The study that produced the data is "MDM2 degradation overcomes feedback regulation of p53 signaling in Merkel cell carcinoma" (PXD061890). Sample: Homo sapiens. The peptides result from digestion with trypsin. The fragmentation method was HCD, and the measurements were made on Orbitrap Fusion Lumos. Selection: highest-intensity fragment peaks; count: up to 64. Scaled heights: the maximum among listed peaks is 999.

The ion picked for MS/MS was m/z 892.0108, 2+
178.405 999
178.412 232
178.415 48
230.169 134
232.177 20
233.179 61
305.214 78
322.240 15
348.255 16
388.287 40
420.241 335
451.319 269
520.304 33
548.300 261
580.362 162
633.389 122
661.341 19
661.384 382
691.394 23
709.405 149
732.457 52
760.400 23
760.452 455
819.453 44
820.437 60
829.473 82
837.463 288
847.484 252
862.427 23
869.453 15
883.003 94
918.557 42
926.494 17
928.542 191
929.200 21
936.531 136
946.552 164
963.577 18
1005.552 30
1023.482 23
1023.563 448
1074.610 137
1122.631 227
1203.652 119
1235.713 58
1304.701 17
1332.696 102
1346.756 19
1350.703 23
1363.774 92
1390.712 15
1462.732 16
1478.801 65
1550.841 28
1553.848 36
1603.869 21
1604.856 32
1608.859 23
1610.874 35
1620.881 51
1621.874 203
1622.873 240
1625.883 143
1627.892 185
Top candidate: [TMTpro]-DQIVSVQEEK[TMTpro], confident, 99%
Modifications: a TMTpro tag on the N-terminus and a TMTpro tag on K10
Molecular formula: C65[13C]14H133N15[15N]4O26
Precursor error: +2.8 ppm
Share of listed intensity explained: 63%
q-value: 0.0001
Protein: Shootin-1 (SHTN1, A0MZ66)
Location: 149-158
Taxon: Homo sapiens
Neutral mass: 1782.007 Da
Stretches of unproven order: none
Labelled peaks: 760.452 (b4), 1023.563 (y6), 661.384 (b3), 420.241 (b1), 837.463 (y4), 451.319 (y1), 548.300 (b2), 847.484 (b5), 1122.631 (y7), 928.542 (b6-H2O), 946.552 (b6), 580.362 (y2), 709.405 (y3), 1074.610 (b7), 936.531 (y5), 633.389 (a3), 1203.652 (b8), 1332.696 (b9), 883.003 (precursor-H2O(2+)), 1363.774 (y9), 829.473 (b5-H2O), 305.214 (tag ion), 820.437 (y4-NH3), 1235.713 (y8), 732.457 (a4), 819.453 (y4-H2O), 918.557 (a6), 520.304 (a2), 1005.552 (y6-H2O), 691.394 (y3-H2O), 1346.756 (y9-NH3), 1304.701 (a9)